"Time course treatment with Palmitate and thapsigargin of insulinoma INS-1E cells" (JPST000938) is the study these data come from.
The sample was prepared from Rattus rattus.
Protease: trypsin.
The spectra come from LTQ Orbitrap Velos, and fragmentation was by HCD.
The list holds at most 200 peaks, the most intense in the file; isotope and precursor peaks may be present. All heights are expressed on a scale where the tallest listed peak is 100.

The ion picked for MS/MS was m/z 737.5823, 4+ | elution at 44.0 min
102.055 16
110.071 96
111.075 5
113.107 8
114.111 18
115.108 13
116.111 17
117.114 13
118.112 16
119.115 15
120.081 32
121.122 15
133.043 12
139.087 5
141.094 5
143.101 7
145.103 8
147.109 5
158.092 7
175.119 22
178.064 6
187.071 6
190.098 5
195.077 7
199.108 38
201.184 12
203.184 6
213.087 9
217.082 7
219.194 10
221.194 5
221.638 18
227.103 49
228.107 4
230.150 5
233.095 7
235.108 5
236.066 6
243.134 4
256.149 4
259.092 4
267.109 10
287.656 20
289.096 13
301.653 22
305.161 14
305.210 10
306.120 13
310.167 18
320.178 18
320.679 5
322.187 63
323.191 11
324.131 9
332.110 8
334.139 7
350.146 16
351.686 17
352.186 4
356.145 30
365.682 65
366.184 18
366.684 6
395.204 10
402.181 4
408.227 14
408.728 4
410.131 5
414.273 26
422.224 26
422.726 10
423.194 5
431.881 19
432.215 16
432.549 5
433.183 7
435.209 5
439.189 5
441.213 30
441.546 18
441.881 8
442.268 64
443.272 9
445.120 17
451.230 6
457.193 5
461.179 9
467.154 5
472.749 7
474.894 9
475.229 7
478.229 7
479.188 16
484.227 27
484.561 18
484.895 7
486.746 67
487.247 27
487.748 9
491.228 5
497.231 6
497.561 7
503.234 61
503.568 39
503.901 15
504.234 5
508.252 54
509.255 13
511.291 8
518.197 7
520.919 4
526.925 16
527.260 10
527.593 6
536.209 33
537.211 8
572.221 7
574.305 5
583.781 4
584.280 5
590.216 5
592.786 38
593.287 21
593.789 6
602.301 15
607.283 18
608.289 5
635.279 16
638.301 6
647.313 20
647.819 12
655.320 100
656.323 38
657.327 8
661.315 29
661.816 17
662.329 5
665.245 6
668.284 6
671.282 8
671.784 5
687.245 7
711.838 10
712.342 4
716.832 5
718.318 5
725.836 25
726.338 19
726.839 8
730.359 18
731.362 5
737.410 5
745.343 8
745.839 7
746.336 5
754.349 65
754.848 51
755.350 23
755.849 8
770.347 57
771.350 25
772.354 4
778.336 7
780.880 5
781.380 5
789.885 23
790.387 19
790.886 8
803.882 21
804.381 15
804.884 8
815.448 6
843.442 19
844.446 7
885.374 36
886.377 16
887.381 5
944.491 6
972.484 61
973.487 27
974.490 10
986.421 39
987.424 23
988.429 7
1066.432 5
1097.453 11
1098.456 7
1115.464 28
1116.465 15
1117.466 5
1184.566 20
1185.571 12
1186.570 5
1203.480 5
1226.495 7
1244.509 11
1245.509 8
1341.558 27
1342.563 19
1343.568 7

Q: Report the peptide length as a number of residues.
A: It contains 22 residues.

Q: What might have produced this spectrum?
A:
1. (+304.21)-HC(+57.02)QLEPDHEGVPEETDDFGEFR | very strong, 99%

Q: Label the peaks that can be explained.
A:
655.320  y_5
110.071  H immonium
486.746  b_5^2
365.682  b_3^2
754.349  b_10^2
442.268  b_1
322.187  y_2
972.484  b_5
503.234  b_10^3
770.347  y_6
508.252  y_4
754.848  b_10^2+i
227.103  internal EP
503.568  b_10^3+i
986.421  y_8
656.323  y_5+i
199.108  internal EP-28
592.786  b_7^2
885.374  y_7
536.209  internal PDHEG
441.213  b_8^3
356.145  internal PEE
661.315  b_8^2
1115.464  y_9
487.247  b_5^2+i
973.487  b_5+i
1341.558  y_11
484.227  b_9^3
422.224  b_4^2
414.273  a_1
725.836  b_9^2
771.350  y_6+i
755.350  b_10^2+2i
987.424  y_8+i
175.119  y_1
301.653  b_2^2
803.882  b_11^2
593.287  b_7^2+i
1184.566  b_7
843.442  b_4
1342.563  y_11+i
726.338  b_9^2+i
114.111  reporter ion
730.359  b_3
221.638  b_1^2
441.546  b_8^3+i
484.561  b_9^3+i
366.184  b_3^2+i
116.111  reporter ion
661.816  b_8^2+i
479.188  internal EPDH
118.112  reporter ion
886.377  y_7+i
635.279  internal PDHEGV
102.055  E immonium
350.146  internal PDH
602.301  b_2
121.122  reporter ion
804.381  b_11^2+i
119.115  reporter ion
503.901  b_10^3+2i
1116.465  y_9+i
305.161  y_2-17
289.096  internal C(+57.02)Q
306.120  internal HEG-18
115.108  reporter ion
509.255  y_4+i
117.114  reporter ion
133.043  C(cam) immonium
1185.571  b_7+i
1097.453  y_9-18
323.191  y_2+i
1244.509  y_10
267.109  internal HE
305.210  cleaved tag
422.726  b_4^2+i
974.490  b_5+2i
213.087  internal PD
487.748  b_5^2+2i
443.272  b_1+i
324.131  internal HEG
657.327  y_5+2i
745.343  b_10-18^2
671.282  y_11^2
332.110  internal TDD
1245.509  y_10+i
726.839  b_9^2+2i
113.107  reporter ion
755.849  b_10^2+3i
804.884  b_11^2+2i
441.881  b_8^3+2i
537.211  internal PDHEG+i
478.229  b_5-17^2
572.221  internal PEETD
988.429  y_8+2i
484.895  b_9^3+2i
1226.495  y_10-18
745.839  b_10-18^2+i
1343.568  y_11+2i
687.245  internal PEETDD
158.092  y_1-17
844.446  b_4+i
334.139  internal FGE
1098.456  y_9-18+i
217.082  internal TD
593.789  b_7^2+2i
451.230  y_3
366.684  b_3^2+2i
187.071  internal EG
815.448  a_4
944.491  a_5
731.362  b_3+i
716.832  b_9-18^2
887.381  y_7+2i
746.336  b_10-18^2+2i
504.234  b_10^3+3i
1117.466  y_9+2i
111.075  H immonium+i
423.194  internal HEGV
491.228  y_4-17
1186.570  b_7+2i
457.193  internal PEET
584.280  b_7-18^2+i
671.784  y_11^2+i
662.329  b_8^2+2i
574.305  a_2
259.092  internal EE
228.107  internal EP+i
772.354  y_6+2i
402.181  internal C(+57.02)QL
583.781  b_7-18^2
243.134  internal LE

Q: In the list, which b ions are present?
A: b1, b2, b3, b4, b5, b7, b8, b9, b10 and b11.

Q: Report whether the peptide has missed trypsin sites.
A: None present.

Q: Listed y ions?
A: y1, y2, y3, y4, y5, y6, y7, y8, y9, y10 and y11.

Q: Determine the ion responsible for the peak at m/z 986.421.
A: The identity of the m/z 986.421 peak is y_8: the last 8 residues (TDDFGEFR), charge 1+.